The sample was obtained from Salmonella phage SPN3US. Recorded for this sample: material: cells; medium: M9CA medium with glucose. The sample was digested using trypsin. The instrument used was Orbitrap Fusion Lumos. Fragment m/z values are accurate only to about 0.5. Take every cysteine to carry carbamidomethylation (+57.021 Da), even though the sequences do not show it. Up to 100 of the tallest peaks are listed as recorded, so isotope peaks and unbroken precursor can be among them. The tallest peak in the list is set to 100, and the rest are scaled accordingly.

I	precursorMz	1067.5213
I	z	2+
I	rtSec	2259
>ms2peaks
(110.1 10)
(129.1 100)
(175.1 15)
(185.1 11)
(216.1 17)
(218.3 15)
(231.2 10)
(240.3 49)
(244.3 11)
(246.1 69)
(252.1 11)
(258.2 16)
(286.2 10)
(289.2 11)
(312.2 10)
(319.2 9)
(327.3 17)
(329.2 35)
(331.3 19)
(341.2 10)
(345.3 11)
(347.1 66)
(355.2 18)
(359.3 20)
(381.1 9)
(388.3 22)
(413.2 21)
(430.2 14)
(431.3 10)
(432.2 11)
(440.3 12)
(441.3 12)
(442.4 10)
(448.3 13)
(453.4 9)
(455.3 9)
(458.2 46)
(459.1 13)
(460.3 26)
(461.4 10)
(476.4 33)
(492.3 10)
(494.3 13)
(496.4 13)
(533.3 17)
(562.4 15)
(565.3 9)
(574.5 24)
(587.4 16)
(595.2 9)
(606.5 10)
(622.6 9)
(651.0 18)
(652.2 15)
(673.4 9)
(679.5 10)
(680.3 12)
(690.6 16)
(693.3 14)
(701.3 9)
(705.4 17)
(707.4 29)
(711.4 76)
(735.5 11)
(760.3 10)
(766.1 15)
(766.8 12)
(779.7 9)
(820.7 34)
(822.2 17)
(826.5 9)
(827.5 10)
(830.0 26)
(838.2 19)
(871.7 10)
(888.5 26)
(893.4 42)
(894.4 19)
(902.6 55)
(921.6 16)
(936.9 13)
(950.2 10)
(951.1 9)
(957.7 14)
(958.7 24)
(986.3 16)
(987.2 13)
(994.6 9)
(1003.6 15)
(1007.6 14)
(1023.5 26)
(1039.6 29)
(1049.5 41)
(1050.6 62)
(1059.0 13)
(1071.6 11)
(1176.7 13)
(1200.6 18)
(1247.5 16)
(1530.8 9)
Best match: MNTEKPSVAHNVDHNEIAK, probability 0.99
PTMs: none; Theoretical neutral mass: 2133.0273 Da; Bonds covered: 14 of 18; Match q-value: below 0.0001; Precursor neutral mass: 2133.028 Da
Peak identities: 218.3 (y(2)), 331.3 (y(3)), 460.3 (y(4)), 574.5 (y(5)), 711.4 (y(6)), 826.5 (y(7)), 1039.6 (y(9)), 1176.7 (y(10)), 1247.5 (y(11)), 1530.8 (y(14)), 766.1 (y(14)(2+)), 830.0 (y(15)(2+)), 246.1 (b(2)), 347.1 (b(3)), 476.4 (b(4)), 701.3 (b(6)), 902.6 (b(16)(2+)), 129.1 (y(1)-18), 329.2 (b(3)-18), 458.2 (b(4)-18), 319.2 (a(3)), 448.3 (a(4)), 673.4 (a(6)), 110.1 (immonium H), 461.4 (y(4) iso1)